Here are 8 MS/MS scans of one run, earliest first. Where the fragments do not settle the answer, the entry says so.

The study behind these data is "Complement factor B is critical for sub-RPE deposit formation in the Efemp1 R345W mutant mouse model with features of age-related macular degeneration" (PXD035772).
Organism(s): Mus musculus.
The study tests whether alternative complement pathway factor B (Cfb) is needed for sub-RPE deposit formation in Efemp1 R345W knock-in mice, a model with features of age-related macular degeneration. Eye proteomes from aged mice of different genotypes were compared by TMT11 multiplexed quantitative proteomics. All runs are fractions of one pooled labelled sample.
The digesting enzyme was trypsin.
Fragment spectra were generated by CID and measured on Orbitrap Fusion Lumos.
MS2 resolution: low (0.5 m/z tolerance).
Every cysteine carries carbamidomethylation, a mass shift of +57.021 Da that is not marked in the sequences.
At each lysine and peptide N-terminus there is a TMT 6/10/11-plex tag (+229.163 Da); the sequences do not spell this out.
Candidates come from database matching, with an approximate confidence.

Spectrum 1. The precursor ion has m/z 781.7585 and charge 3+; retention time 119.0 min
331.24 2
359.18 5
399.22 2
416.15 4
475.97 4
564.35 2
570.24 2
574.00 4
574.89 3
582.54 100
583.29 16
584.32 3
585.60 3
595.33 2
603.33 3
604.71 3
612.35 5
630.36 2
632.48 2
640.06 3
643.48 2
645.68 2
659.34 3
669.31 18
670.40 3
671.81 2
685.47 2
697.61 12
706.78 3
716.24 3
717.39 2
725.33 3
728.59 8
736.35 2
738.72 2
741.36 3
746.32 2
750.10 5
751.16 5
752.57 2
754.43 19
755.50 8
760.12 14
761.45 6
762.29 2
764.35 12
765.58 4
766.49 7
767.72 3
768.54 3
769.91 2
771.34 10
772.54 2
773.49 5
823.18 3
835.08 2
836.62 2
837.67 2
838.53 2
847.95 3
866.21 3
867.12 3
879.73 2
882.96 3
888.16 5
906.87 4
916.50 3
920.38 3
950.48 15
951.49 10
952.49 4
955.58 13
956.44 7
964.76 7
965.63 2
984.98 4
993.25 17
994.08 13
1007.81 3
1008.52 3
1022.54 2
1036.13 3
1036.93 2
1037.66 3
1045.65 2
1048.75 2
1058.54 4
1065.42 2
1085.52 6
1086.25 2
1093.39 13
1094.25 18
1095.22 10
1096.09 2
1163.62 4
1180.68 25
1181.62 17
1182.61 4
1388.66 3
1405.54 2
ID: EGPVGLP[Oxidation]GIDGRP[Oxidation]GPIGP[Oxidation]AGPR
Posterior probability: 0.40
Runners-up: EGPVGLP[Oxidation]GIDGRP[Oxidation]GPIGPAGP[Oxidation]R (0.15); EGPVGLP[Oxidation]GIDGRP[Oxidation]GP[Oxidation]IGPAGPR (0.10)
Measured neutral mass: 2342.254 Da
Interpreted peaks, assuming the first:
570.24	y6
950.48	y10
1163.62	y12
582.54	y12(2+)
993.25	y21(2+)
359.18	b1
416.15	b2
612.35	b4
669.31	b5
1180.68	b10
697.61	b12(2+)
955.58	y20-H2O(2+)
764.35	b6-H2O
331.24	a1
670.40	b5+i
951.49	y10+i
1181.62	b10+i

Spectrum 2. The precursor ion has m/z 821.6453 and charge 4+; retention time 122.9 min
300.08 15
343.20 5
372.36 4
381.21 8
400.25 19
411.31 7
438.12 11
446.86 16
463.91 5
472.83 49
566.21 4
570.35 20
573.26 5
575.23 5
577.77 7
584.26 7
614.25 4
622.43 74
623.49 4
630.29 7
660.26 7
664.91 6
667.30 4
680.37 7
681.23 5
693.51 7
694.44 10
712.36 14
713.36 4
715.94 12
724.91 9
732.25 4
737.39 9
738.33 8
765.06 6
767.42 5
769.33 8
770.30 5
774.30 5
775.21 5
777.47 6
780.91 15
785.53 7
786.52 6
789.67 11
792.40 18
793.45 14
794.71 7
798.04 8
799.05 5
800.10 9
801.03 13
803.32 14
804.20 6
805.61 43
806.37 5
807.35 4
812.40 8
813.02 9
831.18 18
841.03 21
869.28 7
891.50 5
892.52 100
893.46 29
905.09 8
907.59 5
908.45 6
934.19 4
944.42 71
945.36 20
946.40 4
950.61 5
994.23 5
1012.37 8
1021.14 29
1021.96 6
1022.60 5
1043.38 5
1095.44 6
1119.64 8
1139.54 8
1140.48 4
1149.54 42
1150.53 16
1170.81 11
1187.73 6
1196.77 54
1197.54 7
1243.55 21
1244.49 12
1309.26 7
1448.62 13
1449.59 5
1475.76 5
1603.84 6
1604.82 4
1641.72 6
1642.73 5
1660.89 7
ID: GLP[Oxidation]GPPGAPGPQGFQGPPGEP[Oxidation]GEP[Oxidation]GGSGPM[Oxidation]GPR
Posterior probability: 0.25
Runners-up: GLP[Oxidation]GPPGAPGPQGFQGPPGEP[Oxidation]GEP[Oxidation]GGSGP[Oxidation]MGPR (0.10); GLP[Oxidation]GPPGAPGPQGFQGPPGEP[Oxidation]GEP[Oxidation]GGSGPMGP[Oxidation]R (0.05)
Measured neutral mass: 3282.552 Da
Interpreted peaks, assuming the first:
573.26	y5
630.29	y6
774.30	y8
944.42	y10
472.83	y10(2+)
1243.55	y13
622.43	y13(2+)
812.40	y17(2+)
841.03	y18(2+)
905.09	y19(2+)
1119.64	y23(2+)
1196.77	y25(2+)
1309.26	y28(2+)
400.25	b2
570.35	b4
667.30	b5
892.52	b8
446.86	b8(2+)
1475.76	b14
1603.84	b15
1660.89	b16
831.18	b16(2+)
1021.14	b20(2+)
1170.81	b23(2+)
372.36	a2
803.32	y17-H2O(2+) or b7-H2O
893.46	b8+i
945.36	y10+i
1244.49	y13+i
1604.82	b15+i

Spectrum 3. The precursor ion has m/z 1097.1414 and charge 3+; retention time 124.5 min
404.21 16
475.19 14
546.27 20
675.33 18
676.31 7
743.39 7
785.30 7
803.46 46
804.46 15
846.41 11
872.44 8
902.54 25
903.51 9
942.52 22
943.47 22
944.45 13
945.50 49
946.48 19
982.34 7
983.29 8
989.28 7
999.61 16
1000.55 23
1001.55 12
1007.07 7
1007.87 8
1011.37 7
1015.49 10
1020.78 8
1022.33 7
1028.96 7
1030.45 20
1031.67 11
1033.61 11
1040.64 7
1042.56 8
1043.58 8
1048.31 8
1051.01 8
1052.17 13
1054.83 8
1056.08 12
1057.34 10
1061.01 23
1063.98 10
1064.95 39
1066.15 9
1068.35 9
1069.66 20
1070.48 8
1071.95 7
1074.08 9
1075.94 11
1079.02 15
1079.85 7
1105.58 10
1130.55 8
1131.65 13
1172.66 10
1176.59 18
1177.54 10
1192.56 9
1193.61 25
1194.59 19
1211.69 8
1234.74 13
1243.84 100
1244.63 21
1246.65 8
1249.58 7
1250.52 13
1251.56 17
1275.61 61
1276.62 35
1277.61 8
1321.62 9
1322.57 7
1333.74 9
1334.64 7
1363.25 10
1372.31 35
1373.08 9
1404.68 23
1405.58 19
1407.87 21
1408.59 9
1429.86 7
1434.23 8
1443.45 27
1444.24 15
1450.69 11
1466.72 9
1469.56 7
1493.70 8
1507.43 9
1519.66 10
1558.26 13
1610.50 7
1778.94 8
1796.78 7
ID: EAEESAVCAVEDM[Oxidation]ECSDTQVQEAAQTR selected as M+1
Posterior probability: 0.98
Modifications: oxidation on M13
Molecular formula: C126[13C]4H211N36[15N]O56S3
Backbone bonds with an ion: 19 of 26
Measured neutral mass: 3288.402 Da (M+1 peak)
Interpreted peaks:
404.21	y3
475.19	y4
546.27	y5
675.33	y6
803.46	y7
902.54	y8
1030.45	y9
1131.65	y10
1246.65	y11
1333.74	y12
1493.70	y13
1172.66	y20(2+)
846.41	b6
945.50	b7
1105.58	b8
1176.59	b9
1275.61	b10
1404.68	b11
1519.66	b12
1243.84	b20(2+)
1372.31	b22(2+)
1407.87	b23(2+)
1443.45	b24(2+)
1507.43	b25(2+)
1234.74	b20-H2O(2+)
1363.25	b22-H2O(2+)
1434.23	b24-H2O(2+)
676.31	y6+i
804.46	y7+i
903.51	y8+i
946.48	b7+i
1177.54	b9+i
1276.62	b10+i
1334.64	y12+i
1405.58	b11+i

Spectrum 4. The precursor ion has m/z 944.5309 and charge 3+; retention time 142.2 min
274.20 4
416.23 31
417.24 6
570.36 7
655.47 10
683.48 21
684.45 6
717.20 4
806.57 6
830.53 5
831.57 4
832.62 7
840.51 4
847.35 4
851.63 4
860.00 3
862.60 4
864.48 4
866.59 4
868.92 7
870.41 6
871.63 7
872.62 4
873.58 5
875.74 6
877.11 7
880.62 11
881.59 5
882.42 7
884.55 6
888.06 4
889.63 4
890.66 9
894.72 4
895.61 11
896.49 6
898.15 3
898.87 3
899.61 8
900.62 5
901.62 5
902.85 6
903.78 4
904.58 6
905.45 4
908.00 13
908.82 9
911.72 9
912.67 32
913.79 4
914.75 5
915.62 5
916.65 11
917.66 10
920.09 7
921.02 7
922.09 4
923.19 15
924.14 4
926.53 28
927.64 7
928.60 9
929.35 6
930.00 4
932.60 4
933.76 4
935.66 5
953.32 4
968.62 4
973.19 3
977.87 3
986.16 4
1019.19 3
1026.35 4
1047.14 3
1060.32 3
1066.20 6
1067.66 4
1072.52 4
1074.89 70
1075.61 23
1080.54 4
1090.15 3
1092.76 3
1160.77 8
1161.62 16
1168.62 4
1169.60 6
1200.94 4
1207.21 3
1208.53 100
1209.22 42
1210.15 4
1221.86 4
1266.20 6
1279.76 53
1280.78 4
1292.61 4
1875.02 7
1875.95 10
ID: ADPGIPPPPRAPAPVPPGTVTQVDVR selected as M+1
Posterior probability: 0.40
Runners-up: ADPGIPPPPRAPAPVPPGTVTQ[Deamidated]VDVR (0.05)
Measured neutral mass: 2830.571 Da (M+1 peak)
Interpreted peaks, assuming the first:
274.20	y2
1168.62	y11
977.87	y19(2+)
1026.35	y20(2+)
1074.89	y21(2+)
1208.53	y24(2+)
416.23	b2
570.36	b4
683.48	b5
1221.86	b23(2+)
899.61	y8-H2O
655.47	a5
880.62	y17(2+) or b16(2+)
417.24	b2+i
684.45	b5+i

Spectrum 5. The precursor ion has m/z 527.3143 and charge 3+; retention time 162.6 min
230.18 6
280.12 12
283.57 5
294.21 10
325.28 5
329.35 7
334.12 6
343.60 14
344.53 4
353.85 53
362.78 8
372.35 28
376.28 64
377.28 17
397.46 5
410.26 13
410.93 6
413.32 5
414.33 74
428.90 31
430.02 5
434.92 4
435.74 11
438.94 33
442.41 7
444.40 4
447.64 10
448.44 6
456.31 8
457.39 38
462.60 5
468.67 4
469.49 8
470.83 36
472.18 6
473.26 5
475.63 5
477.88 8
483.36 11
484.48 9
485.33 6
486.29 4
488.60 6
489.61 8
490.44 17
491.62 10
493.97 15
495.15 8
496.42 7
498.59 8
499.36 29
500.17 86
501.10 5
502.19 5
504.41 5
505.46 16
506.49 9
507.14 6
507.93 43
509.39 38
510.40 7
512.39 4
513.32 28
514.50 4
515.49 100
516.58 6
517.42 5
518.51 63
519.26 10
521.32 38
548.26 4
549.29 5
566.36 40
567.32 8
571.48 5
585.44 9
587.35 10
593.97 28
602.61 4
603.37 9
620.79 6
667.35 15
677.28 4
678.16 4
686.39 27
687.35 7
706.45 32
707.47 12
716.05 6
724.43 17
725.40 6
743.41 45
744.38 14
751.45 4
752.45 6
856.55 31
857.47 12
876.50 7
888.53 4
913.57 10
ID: M[Oxidation]PLVGLGTW[Trp->Kynurenin]K
Posterior probability: 0.45
Runners-up: M[Oxidation]PIVGLGTW[Trp->Kynurenin]K (0.45)
Measured neutral mass: 1578.921 Da
Interpreted peaks, assuming the first:
376.28	y1
566.36	y2
667.35	y3
724.43	y4
362.78	y4(2+)
587.35	b3
686.39	b4
743.41	b5
372.35	b5(2+)
856.55	b6
428.90	b6(2+)
913.57	b7
457.39	b7(2+)
507.93	b8(2+)
549.29	y2-NH3
521.32	prec-H2O(3+)
567.32	y2+i
687.35	b4+i
744.38	b5+i
857.47	b6+i

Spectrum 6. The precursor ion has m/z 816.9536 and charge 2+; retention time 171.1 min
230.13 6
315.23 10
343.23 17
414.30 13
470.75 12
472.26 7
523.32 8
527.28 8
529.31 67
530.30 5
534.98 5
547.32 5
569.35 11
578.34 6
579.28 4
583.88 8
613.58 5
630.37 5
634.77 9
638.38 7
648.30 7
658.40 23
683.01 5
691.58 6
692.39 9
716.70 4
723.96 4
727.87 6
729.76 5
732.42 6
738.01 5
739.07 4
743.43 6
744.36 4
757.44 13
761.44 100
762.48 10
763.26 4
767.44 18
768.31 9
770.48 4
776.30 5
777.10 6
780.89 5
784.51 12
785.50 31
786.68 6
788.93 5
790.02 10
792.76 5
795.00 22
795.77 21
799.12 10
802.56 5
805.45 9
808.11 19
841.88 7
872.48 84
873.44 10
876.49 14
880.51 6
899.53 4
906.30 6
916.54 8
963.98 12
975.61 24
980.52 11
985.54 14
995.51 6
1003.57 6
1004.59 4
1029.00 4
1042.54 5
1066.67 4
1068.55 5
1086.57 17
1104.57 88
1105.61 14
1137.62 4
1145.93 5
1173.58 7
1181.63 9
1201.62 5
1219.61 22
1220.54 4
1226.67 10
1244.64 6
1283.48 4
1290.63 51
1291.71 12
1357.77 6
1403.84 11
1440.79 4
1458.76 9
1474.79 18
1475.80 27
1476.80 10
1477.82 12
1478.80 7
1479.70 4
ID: IADEVDLTSALTR
Posterior probability: 0.99
Modifications: only the fixed ones
Molecular formula: C67[13C]4H122N17[15N]O25
Backbone bonds with an ion: 12 of 12
Measured neutral mass: 1631.893 Da
Interpreted peaks:
547.32	y5
648.30	y6
761.44	y7
876.49	y8
975.61	y9
1104.57	y10
1219.61	y11
1290.63	y12
343.23	b1
414.30	b2
529.31	b3
658.40	b4
757.44	b5
872.48	b6
985.54	b7
1086.57	b8
1173.58	b9
1244.64	b10
1357.77	b11
1458.76	b12
743.43	y7-H2O
1201.62	y11-H2O
1068.55	b8-H2O
1226.67	b10-H2O
1440.79	b12-H2O
315.23	a1
808.11	prec-H2O(2+)
762.48	y7+i
873.44	b6+i
1105.61	y10+i
1220.54	y11+i
1291.71	y12+i

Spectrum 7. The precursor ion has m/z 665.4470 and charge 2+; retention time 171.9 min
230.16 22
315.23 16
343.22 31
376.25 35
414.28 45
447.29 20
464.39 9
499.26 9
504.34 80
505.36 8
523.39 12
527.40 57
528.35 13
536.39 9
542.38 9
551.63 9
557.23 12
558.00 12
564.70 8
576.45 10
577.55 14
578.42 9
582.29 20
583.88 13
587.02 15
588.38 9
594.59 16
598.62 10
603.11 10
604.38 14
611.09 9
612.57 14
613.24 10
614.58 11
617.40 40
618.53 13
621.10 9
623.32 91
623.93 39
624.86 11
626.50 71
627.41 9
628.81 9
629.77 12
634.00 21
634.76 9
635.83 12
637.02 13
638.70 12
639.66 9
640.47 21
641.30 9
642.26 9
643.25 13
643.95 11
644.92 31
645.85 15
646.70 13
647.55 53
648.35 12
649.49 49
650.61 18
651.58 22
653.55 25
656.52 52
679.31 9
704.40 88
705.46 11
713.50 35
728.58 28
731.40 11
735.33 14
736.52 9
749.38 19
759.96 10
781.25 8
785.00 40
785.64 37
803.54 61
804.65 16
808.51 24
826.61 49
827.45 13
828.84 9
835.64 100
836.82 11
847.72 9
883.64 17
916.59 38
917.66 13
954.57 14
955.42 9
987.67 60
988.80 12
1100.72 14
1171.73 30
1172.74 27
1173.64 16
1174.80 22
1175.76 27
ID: LALVSLGAK
Posterior probability: 0.95
Modifications: only the fixed ones
Molecular formula: C56[13C]8H114N12[15N]2O15
Backbone bonds with an ion: 8 of 8
Measured neutral mass: 1328.879 Da
Interpreted peaks:
376.25	y1
447.29	y2
504.34	y3
617.40	y4
704.40	y5
803.54	y6
916.59	y7
987.67	y8
343.22	b1
414.28	b2
527.40	b3
626.50	b4
713.50	b5
826.61	b6
883.64	b7
954.57	b8
808.51	b6-H2O
315.23	a1
656.52	prec-H2O(2+)
505.36	y3+i
528.35	b3+i
618.53	y4+i
627.41	b4+i
705.46	y5+i
804.65	y6+i
827.45	b6+i
917.66	y7+i
955.42	b8+i
988.80	y8+i

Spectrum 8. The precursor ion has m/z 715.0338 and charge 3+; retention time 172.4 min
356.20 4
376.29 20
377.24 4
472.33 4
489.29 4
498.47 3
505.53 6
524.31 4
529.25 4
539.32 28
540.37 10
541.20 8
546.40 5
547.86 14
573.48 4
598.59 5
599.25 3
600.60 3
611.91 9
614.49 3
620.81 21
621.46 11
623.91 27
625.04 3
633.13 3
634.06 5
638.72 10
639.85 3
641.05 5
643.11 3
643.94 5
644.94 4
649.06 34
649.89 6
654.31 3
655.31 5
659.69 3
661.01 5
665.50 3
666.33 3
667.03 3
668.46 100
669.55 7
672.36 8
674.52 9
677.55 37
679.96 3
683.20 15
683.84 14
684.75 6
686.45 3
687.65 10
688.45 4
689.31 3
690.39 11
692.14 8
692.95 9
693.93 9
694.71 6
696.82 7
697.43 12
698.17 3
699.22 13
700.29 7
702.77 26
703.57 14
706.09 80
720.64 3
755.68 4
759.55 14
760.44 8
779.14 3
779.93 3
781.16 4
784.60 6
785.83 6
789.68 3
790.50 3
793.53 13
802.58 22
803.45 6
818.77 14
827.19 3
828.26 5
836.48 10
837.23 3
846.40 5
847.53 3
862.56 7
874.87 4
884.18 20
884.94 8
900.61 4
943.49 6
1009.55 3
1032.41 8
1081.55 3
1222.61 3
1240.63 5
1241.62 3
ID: TLSSMIM[Oxidation]ADTSGYYK selected as M+1
Posterior probability: 0.85
Modifications: oxidation on M7
Molecular formula: C88[13C]8H154N18[15N]2O30S2
Backbone bonds with an ion: 7 of 14
Measured neutral mass: 2142.080 Da (M+1 peak)
Interpreted peaks:
376.29	y1
539.32	y2
759.55	y4
697.43	y10(2+)
862.56	b6
1009.55	b7
649.06	b10(2+)
802.58	b13(2+)
884.18	b14(2+)
793.53	b13-H2O(2+)
377.24	y1+i
540.37	y2+i
760.44	y4+i